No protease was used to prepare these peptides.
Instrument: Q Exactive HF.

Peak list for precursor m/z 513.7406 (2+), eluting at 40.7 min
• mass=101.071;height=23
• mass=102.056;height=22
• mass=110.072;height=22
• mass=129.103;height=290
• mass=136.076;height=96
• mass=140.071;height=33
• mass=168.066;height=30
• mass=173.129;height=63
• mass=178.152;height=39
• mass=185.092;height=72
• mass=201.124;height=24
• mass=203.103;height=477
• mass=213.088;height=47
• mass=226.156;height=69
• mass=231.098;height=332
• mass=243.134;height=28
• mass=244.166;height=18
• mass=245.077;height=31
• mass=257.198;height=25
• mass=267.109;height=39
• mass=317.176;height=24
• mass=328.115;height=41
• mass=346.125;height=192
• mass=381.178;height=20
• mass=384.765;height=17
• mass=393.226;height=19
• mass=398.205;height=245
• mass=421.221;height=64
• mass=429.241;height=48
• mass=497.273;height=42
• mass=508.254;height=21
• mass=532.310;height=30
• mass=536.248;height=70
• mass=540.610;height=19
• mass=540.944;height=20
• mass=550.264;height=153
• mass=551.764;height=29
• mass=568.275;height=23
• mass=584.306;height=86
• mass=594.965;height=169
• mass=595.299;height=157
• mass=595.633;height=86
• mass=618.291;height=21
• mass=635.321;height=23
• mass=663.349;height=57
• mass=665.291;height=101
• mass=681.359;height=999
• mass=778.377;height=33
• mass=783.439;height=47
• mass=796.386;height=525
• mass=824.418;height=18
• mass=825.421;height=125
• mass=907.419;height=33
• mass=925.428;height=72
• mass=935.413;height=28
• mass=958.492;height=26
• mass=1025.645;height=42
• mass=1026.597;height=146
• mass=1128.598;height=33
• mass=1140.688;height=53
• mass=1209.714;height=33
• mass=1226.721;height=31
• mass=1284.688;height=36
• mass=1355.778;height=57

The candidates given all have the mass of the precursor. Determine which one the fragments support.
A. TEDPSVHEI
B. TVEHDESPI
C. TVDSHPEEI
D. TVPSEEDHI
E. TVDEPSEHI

A, peptide TEDPSVHEI. Count of matched b and y ions: 8 for A, 2 for B, 2 for C, 2 for D and 3 for E.

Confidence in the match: confident
Explained peaks: imm. E (102.056) | imm. H (110.072) | int(PS) (185.092) | a_2 (203.103) | b_2-H2O (213.088) | b_2 (231.098) | y_2-H2O (243.134) | int(ED) (245.077) | int(HE) (267.109) | b_3-H2O (328.115) | b_3 (346.125) | y_3 (398.205) | int(PSVH) (421.221) | y_4 (497.273) | int(PSVHE) (550.264) | y_5 (584.306) | y_6-H2O (663.349) | y_6 (681.359) | y_7-H2O (778.377) | y_7 (796.386) | y_8-H2O (907.419) | y_8 (925.428)